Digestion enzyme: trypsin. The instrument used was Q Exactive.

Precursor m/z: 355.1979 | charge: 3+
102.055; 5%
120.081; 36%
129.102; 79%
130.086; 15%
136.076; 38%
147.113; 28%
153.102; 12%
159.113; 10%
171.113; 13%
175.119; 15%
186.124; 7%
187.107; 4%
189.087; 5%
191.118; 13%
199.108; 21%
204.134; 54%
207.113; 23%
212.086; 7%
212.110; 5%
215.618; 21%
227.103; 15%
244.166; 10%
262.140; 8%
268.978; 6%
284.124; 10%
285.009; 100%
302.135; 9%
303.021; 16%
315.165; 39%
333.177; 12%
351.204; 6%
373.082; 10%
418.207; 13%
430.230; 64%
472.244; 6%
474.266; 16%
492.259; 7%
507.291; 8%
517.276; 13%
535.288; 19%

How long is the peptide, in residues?
A total of 10 residues.

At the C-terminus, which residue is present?
Lysine (K)

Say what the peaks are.
147.113 y1, 204.134 y2, 333.177 y3, 430.230 y4, 215.618 y4 2+, 535.288 b5, 129.102 y1-H2O, 130.086 y1-NH3, 186.124 y2-H2O, 187.107 y2-NH3, 315.165 y3-H2O, 517.276 b5-H2O, 507.291 a5, 284.124 int(PEG), 102.055 immonium E, 136.076 immonium Y

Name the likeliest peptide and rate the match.
KYGVSVPEGK - near certain, 99%

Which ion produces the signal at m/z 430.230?
The annotation at m/z 430.230 is y4, which stands for the last 4 residues (PEGK), charge 1+.